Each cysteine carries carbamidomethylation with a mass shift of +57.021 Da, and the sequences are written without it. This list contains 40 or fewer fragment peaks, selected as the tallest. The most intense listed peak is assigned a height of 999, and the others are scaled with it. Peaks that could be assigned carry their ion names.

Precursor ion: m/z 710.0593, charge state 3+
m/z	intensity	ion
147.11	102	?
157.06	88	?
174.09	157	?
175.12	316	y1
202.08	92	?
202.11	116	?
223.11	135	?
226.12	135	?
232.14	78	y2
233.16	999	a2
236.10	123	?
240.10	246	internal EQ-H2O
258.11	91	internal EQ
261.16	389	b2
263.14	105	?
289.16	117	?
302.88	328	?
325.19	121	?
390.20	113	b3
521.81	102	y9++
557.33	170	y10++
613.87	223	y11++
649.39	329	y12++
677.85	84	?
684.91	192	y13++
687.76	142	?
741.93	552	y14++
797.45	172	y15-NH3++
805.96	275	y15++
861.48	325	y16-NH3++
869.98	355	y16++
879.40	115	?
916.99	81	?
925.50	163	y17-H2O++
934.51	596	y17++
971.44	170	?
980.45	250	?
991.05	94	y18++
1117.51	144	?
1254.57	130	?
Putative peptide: FLEQQNAALAAEVNRLKGR
Chance of being right: 0.99
PTMs: none; Monoisotopic mass: 2127.1549 Da; Mass error: +0.6 ppm; Backbone bonds with an ion: 12 of 18; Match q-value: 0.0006; From protein: Desmin (Des, P31001); Organism: Mus musculus; Residues the ladder does not order: A11-K17

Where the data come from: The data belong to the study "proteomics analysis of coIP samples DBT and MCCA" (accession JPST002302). The analysed material came from Mus musculus. Co-immunoprecipitation proteomics from mouse hearts to examine interaction partners of BCKDH complex component DBT and of MCCA in wild type versus mitolnc-deficient mice. Specific antibody pull-downs are compared with IgG control pull-downs, with three biological replicates per group, each analysed as several runs. Recorded for this sample: genotype: wild type; treatment: IgG control pull-down. Enzyme used for proteolysis: trypsin. Instrument: Q Exactive, HCD.